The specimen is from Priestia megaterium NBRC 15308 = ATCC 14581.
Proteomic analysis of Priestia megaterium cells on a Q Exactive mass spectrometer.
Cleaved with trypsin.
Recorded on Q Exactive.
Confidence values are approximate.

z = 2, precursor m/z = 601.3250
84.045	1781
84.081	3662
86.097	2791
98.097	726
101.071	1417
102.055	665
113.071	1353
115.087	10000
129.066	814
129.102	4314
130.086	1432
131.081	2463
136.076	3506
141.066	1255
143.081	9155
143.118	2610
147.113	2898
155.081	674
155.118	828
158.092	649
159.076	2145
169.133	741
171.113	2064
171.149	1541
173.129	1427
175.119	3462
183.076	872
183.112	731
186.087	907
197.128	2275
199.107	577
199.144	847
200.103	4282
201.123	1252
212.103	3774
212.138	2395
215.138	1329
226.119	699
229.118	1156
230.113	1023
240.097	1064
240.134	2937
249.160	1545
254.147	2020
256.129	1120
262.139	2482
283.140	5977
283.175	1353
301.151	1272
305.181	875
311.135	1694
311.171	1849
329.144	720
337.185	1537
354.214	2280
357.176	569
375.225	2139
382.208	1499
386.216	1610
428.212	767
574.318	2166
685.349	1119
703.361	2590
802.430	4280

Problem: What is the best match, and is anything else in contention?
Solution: AAGTVVEAQLDK, 99%

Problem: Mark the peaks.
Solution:
| m/z | ion |
|---|---|
| 147.113 | y1 |
| 262.139 | y2 |
| 375.225 | y3 |
| 574.318 | y5 |
| 703.361 | y6 |
| 802.430 | y7 |
| 143.081 | b2 |
| 200.103 | b3 |
| 301.151 | b4 |
| 129.102 | y1-H2O |
| 130.086 | y1-NH3 |
| 685.349 | y6-H2O |
| 283.140 | b4-H2O |
| 382.208 | b5-H2O |
| 115.087 | a2 |
| 129.066 | internal AG |
| 131.081 | internal GT-CO |
| 141.066 | internal GT-H2O |
| 159.076 | internal GT |
| 171.149 | internal VV-CO |
| 173.129 | internal TV-CO |
| 183.112 | internal TV-H2O |
| 199.144 | internal VV |
| 201.123 | internal TV |
| 212.103 | internal AGT-H2O |
| 229.118 | internal VE |
| 230.113 | internal AGT |
| 311.135 | internal EAQ-H2O |
| 329.144 | internal EAQ |
| 357.176 | internal QLD |
| 428.212 | internal VEAQ |
| 84.045 | Imm-E-H2O |
| 84.081 | Imm-K-NH3 |
| 86.097 | Imm-L/I |
| 101.071 | Imm-Q |
| 102.055 | Imm-E |